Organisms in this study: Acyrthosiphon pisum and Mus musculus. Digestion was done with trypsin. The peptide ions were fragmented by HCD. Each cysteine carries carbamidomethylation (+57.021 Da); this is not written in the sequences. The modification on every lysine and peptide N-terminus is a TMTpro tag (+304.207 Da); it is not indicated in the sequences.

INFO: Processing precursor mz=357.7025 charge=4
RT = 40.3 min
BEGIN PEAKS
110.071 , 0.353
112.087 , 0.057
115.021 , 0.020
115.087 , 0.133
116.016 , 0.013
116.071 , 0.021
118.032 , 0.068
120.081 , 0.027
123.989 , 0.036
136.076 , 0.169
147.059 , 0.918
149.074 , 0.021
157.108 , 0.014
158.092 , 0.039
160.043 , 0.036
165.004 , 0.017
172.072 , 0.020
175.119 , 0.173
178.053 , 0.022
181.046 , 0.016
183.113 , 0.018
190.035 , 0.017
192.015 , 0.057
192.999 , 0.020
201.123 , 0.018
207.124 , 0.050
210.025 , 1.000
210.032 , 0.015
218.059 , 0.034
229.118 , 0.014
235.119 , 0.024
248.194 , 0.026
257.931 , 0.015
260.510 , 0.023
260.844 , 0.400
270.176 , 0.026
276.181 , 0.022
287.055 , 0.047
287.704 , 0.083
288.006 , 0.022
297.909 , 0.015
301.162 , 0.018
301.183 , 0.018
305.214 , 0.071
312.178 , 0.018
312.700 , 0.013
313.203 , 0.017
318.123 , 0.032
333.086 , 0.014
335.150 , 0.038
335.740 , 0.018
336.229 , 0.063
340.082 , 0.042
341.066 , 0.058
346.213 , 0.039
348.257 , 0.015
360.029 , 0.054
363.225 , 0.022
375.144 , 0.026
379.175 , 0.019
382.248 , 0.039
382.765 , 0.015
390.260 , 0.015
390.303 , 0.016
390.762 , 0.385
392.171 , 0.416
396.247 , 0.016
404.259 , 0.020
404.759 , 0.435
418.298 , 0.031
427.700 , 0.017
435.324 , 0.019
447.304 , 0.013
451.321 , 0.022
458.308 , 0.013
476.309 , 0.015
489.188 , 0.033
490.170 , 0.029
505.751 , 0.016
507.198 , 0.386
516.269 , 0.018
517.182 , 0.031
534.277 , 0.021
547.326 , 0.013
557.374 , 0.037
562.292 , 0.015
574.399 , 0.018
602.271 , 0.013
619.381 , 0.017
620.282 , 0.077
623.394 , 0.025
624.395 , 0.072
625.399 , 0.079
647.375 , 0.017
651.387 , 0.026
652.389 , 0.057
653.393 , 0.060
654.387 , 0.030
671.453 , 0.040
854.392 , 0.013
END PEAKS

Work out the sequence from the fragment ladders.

Neutral mass 1426.781 Da (precursor m/z 357.7025, 4+).

Here is the y series, read from the C-terminus and starting from water plus a proton (19.018):
y1 175.119: +156.101 = R
y2 335.150: +160.031 = C(+57.02)
y3 392.171: +57.021 = G
y4 507.198: +115.027 = D
y5 620.282: +113.084 = L/I
y7 854.392: +234.110 = a gap (could be A + Y, or F + S, or H + P, in either order)
Step from the last y ion to MH+: 573.40 = a gap (could be L/I + R, after taking off the terminal +304.21, in either order)

b ions read from the N-terminal end; the starting point is a proton (1.007):
b1 418.298: +417.291 = L/I with the terminal +304.21
b2 574.399: +156.101 = R
b3 671.453: +97.054 = P

b 671.453 plus y 620.282 differs from the neutral mass plus two protons by 137.06 = H

Match: LRPHLDGCR, calculated mass 1426.779 Da. Caveat: nothing in these steps tells L from I.

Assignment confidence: 99%
Fragment annotation: b4(2+) at 404.759, y3 at 392.171, y4 at 507.198, Imm-H at 110.071, y1 at 175.119, b2(2+) at 287.704, y5 at 620.282, whole tag at 305.214, b3(2+) at 336.229, Imm-R-NH3 at 112.087, b3 at 671.453, y1-NH3 at 158.092, b6(3+) at 346.213, y2 at 335.150, b2-NH3 at 557.374, y4-H2O at 489.188, y2-NH3 at 318.123, b1 at 418.298, y4-NH3 at 490.170, b4(3+) at 270.176, y3-NH3 at 375.144, y6(2+) at 379.175, b2 at 574.399, y7(2+) at 427.700, b4-NH3(2+) at 396.247, a1 at 390.303, y8(2+) at 505.751, DGC internal at 333.086, y1-H2O at 157.108, y7 at 854.392, b7(2+) at 547.326, y5-H2O at 602.271